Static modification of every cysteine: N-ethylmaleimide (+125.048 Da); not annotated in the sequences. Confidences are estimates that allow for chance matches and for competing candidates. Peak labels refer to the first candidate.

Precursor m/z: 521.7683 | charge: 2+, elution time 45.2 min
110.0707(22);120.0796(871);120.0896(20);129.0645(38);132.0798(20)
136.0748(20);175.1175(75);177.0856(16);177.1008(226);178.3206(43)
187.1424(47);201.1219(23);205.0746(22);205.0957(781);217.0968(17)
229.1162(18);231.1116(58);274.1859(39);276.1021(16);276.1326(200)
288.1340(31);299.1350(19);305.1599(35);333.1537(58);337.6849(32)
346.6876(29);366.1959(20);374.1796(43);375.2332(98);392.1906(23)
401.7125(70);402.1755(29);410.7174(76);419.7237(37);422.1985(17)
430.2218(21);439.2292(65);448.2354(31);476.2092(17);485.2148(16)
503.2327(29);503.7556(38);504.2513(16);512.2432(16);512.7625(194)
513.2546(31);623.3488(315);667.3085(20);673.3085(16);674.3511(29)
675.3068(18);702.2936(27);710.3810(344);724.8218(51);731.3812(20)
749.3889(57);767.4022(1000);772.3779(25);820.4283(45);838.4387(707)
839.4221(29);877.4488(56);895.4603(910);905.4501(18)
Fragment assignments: Imm-F at 120.08; int(GA) at 129.06; y1 at 175.12; a2 at 177.10; int(TV) at 201.12; b2 at 205.10; y2 at 274.19; b3 at 276.13; a4 at 305.16; b4 at 333.15; y6-H2O++ at 346.69; y3 at 375.23; b5-H2O at 402.18; y8-H2O++ at 410.72; y8++ at 419.72; y9-H2O++ at 439.23; y9++ at 448.24; precursor-H2O++ at 512.76; precursor-NH3++ at 513.25; y5 at 623.35; y6 at 710.38; y7-H2O at 749.39; y7 at 767.40; y8-H2O at 820.43; y8 at 838.44; y9-H2O at 877.45; y9 at 895.46
Putative IDs: {"FGAGSTFTVR": "99%"}
PTMs: none | Chemical formula: C47H71N13O14 | Calculated mass: 1041.5243 Da | Share of listed intensity explained: 87% | Bonds covered: 8 of 9 | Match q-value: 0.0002

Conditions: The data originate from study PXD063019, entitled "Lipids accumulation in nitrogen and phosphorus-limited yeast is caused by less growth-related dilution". The study's record names Yarrowia lipolytica and Rhodotorula toruloides. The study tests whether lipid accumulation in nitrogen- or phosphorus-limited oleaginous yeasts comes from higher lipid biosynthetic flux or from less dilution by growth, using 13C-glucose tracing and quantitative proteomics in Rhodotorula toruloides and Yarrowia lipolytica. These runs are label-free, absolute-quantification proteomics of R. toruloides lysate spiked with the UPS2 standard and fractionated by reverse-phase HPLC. Sample details: strain: IFO0880; material: cells; method: label-free data-dependent acquisition, Orbitrap Fusion Lumos. Protein digestion was performed with trypsin. Spectra were acquired by HCD fragmentation.